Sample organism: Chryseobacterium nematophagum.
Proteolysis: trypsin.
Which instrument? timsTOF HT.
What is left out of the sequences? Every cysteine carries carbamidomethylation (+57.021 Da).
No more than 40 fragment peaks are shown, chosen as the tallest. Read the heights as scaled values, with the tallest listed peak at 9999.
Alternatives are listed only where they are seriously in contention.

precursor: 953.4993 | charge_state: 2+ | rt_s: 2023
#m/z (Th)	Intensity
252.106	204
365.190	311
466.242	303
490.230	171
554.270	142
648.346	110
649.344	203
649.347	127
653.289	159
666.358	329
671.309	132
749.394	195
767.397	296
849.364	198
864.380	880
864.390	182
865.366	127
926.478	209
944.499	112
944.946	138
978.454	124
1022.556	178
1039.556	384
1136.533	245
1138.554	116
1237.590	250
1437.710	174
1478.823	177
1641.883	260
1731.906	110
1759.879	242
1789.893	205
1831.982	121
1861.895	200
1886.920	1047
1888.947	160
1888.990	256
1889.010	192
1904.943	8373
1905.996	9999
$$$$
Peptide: TYYKDLQTDKYNLLK, 90%
Bond coverage: 4 of 14 | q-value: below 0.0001 | Neutral mass: 1904.984 Da
Ions assigned:
| m/z | ion |
|---|---|
| 653.289 | b5-18 |
| 671.309 | b5 |
| 944.499 | precursor-18(2+) |
| 1478.823 | y12 |
| 1641.883 | y13 |
| 1731.906 | a14 |
| 1759.879 | b14 |
| 1905.996 | precursor |